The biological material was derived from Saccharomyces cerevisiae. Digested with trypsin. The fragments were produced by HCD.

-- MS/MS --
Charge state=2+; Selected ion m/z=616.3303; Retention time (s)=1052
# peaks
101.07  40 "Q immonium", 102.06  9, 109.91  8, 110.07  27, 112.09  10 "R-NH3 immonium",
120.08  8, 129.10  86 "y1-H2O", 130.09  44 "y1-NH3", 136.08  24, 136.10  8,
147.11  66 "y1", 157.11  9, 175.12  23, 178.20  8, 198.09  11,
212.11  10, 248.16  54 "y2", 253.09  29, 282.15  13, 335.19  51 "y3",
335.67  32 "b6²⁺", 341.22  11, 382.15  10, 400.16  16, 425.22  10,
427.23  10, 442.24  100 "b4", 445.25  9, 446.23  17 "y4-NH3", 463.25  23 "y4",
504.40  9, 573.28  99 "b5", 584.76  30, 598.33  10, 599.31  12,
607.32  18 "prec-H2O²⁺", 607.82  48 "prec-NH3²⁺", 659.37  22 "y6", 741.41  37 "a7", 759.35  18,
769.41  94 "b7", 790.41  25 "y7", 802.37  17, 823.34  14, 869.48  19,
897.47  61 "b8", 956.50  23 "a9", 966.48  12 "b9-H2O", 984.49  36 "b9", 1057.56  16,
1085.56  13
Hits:
  RGLDMPVQSTK	confident, 99%
PTMs: none
Elemental formula: C51H90N16O17S
Theoretical neutral mass: 1230.6391 Da
Mass error: +5.7 ppm
Matched intensity: 71%
Cleavages seen: 7 of 10
From protein: Large ribosomal subunit protein mL58 (MRPL20, P22354)
Location: 83-93
Taxon: Saccharomyces cerevisiae
Residues whose order the peaks leave open: R1-D4